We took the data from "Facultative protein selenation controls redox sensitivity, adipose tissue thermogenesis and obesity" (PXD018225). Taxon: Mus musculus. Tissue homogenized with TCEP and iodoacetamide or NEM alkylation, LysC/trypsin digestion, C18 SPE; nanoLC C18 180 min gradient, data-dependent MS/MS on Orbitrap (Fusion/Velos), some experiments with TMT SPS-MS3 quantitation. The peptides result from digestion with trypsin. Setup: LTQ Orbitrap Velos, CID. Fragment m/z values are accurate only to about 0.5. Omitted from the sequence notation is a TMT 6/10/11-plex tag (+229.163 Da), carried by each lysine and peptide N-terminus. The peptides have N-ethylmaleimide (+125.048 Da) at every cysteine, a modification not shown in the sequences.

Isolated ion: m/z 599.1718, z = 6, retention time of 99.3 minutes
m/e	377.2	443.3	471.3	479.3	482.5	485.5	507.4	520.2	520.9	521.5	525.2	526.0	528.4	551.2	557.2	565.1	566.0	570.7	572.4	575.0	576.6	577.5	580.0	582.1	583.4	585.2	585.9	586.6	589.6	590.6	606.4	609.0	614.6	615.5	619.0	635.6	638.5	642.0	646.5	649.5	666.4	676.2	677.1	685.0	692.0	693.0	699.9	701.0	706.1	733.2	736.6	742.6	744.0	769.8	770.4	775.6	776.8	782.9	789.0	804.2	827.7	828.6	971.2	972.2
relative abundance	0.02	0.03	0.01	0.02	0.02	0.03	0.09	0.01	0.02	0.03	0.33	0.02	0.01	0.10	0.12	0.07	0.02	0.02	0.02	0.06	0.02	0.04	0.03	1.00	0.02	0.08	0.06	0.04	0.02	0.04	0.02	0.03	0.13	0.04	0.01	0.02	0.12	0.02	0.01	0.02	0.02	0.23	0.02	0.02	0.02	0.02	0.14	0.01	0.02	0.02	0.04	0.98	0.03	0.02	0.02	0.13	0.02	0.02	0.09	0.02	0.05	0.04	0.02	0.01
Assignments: 507.4 -> y2, 614.6 -> b7++
Sequence: LEGEIKVPDVDISSPGINVEAPDIHMK
Assignment confidence: 90%
PTMs: only the fixed ones; Formula: C151[13C]12H268N35[15N]3O49S; Theoretical neutral mass: 3588.9682 Da; Mass error: +5.3 ppm; Share of listed intensity explained: 5%; Bonds covered: 2 of 26; Species: Mus musculus; Order taken from the database: L1-V7, P8-H25, M26-K27